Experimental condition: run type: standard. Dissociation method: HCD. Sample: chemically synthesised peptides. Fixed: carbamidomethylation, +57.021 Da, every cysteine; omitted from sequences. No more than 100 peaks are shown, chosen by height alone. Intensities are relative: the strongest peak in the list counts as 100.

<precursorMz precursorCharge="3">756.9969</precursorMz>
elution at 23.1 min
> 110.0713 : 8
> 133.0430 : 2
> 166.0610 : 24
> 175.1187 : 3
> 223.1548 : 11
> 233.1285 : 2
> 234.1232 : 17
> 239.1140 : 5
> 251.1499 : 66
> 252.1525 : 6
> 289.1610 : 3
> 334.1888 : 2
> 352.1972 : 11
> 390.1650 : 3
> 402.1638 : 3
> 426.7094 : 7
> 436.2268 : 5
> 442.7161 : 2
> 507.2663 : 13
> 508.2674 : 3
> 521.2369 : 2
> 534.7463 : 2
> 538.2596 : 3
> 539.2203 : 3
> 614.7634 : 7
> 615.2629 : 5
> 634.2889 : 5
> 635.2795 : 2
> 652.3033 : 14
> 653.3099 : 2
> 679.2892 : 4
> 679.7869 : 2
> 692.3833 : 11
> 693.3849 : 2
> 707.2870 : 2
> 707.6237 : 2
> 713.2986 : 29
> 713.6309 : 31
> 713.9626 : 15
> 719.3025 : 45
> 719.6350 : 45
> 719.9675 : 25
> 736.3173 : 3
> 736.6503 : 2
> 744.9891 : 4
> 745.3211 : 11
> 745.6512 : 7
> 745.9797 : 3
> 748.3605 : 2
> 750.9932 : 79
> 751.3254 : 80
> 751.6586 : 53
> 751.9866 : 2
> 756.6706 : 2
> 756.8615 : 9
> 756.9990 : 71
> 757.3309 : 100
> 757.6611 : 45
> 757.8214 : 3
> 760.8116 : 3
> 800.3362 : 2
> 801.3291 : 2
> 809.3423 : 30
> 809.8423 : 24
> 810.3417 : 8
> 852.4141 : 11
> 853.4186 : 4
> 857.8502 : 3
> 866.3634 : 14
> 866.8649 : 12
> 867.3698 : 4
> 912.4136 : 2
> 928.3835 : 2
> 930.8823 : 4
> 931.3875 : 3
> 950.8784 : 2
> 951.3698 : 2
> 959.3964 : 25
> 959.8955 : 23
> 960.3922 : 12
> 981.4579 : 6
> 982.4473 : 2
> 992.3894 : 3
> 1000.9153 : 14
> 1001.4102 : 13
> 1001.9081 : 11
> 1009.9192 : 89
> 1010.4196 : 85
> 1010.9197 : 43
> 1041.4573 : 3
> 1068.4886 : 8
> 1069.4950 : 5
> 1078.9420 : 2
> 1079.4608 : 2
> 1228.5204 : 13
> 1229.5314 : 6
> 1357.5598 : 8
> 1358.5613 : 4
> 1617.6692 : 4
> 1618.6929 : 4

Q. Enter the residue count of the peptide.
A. Length: 19 residues.

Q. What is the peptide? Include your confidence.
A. IHTGENPYECSECGKAFNR
Conf.: high
Next best: none in contention

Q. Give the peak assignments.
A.
imm H	110.0713
imm C(cam)	133.0430
y1	175.1187
a2	223.1548
HT internal	239.1140
b2	251.1499
b2+i	252.1525
y2	289.1610
b3-H2O	334.1888
b3	352.1972
PYE internal	390.1650
TGEN internal	402.1638
y7(2+)	426.7094
y3	436.2268
y4	507.2663
y4+i	508.2674
b9(2+)	521.2369
y9(2+)	534.7463
b5	538.2596
y10(2+)	614.7634
y10(2+)+i	615.2629
b6-H2O	634.2889
b6-NH3	635.2795
b6	652.3033
b6+i	653.3099
y11(2+)	679.2892
y11(2+)+i	679.7869
y6	692.3833
y6+i	693.3849
y18(3+)	719.3025
y18(3+)+i	719.6350
y18(3+)+2i	719.9675
precursor-H2O(3+)	750.9932
precursor-H2O(3+)+i	751.3254
precursor-H2O(3+)+2i	751.6586
precursor-H2O(3+)+3i	751.9866
precursor(3+)	756.9990
precursor(3+)+i	757.3309
precursor(3+)+2i	757.6611
y12(2+)	760.8116
y13-H2O(2+)	800.3362
y13(2+)	809.3423
y13(2+)+i	809.8423
y13(2+)+2i	810.3417
y7	852.4141
y7+i	853.4186
y14-NH3(2+)	857.8502
y14(2+)	866.3634
y14(2+)+i	866.8649
y14(2+)+2i	867.3698
b8	912.4136
y15(2+)	930.8823
y15(2+)+i	931.3875
y16-NH3(2+)	950.8784
y16(2+)	959.3964
y16(2+)+i	959.8955
y16(2+)+2i	960.3922
y8	981.4579
y17-H2O(2+)	1000.9153
y17-H2O(2+)+i	1001.4102
y17-H2O(2+)+2i	1001.9081
y17(2+)	1009.9192
y17(2+)+i	1010.4196
y17(2+)+2i	1010.9197
b9	1041.4573
y9	1068.4886
y9+i	1069.4950
y10	1228.5204
y10+i	1229.5314
y11	1357.5598
y11+i	1358.5613
y13	1617.6692